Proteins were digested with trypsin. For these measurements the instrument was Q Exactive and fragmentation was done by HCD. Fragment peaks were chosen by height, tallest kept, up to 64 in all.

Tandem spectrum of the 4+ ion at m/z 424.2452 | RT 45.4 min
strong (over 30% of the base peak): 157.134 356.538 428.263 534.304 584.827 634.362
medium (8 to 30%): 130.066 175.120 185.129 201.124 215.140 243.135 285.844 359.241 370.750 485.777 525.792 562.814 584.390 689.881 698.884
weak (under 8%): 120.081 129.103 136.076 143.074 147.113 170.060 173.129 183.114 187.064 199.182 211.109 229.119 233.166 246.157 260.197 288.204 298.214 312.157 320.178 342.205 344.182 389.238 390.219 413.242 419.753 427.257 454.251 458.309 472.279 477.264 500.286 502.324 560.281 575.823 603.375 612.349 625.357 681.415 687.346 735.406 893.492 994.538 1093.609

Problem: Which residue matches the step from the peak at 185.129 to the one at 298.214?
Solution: Difference 113.085, in line with leucine or isoleucine (L/I) (residue mass 113.084).

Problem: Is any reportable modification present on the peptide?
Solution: No, none to report.

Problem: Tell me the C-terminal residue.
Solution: Arginine, symbol R.

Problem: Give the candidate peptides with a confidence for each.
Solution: ALIEVTPDDRPALKR
Probability: 99%

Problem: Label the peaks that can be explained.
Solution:
- 534.30: y9^2+
- 634.36: y11^2+
- 428.26: y7^2+
- 157.13: a2
- 356.54: y9^3+
- 584.83: y10^2+
- 698.88: y12^2+
- 243.14: int(IE)
- 370.75: y6^2+
- 175.12: y1
- 215.14: int(IE-CO)
- 485.78: y8^2+
- 185.13: b2
- 201.12: int(VT)
- 689.88: y12-H2O^2+
- 584.39: y5
- 525.79: y9-NH3^2+
- 285.84: y7^3+
- 390.22: y10^3+
- 183.11: int(VT-H2O)
- 173.13: int(VT-CO)
- 427.26: b4
- 625.36: y11-H2O^2+
- 342.21: int(IEV)
- 298.21: b3
- 229.12: int(EV)
- 419.75: y7-NH3^2+
- 575.82: y10-H2O^2+
- 477.26: y8-NH3^2+
- 211.11: int(EV-H2O)

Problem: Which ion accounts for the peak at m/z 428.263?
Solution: At m/z 428.263 the ion is y7^2+, which denotes the last 7 residues (DRPALKR), charge 2+.

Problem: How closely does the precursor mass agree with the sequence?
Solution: Taking 424.2453 as the calculated m/z, the error equals -0.3 ppm.